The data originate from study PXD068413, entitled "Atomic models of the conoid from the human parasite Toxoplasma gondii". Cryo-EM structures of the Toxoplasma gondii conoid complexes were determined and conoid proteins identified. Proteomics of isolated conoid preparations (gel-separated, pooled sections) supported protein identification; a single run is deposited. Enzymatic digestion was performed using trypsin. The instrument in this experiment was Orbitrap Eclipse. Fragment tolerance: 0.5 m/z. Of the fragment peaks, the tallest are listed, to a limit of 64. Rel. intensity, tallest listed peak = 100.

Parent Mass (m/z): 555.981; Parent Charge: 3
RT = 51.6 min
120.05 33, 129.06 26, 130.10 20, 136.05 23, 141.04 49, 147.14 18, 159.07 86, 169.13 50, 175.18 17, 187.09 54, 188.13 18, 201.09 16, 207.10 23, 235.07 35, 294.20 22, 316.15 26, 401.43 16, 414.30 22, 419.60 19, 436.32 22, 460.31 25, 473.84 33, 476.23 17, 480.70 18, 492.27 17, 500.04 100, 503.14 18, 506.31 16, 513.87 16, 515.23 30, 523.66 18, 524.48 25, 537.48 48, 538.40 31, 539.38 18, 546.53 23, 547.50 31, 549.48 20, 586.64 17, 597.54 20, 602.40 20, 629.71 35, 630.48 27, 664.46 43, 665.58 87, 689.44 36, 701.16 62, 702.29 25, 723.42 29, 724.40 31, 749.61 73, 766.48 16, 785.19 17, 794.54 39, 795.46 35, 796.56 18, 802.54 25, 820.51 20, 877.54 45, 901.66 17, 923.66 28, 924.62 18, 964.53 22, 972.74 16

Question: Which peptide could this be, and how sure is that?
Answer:
#1 PAPAASGAAAVLSKDIAR (99%)

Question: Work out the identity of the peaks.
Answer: 141.04 a2 | 169.13 b2 | 175.18 y1 | 500.04 y16³⁺ | 586.64 y12²⁺ | 602.40 y5 | 629.71 y13²⁺ | 665.58 y14²⁺ | 689.44 y6 | 701.16 y15²⁺ | 749.61 y16²⁺ | 785.19 y17²⁺ | 802.54 y7 | 901.66 y8 | 972.74 y9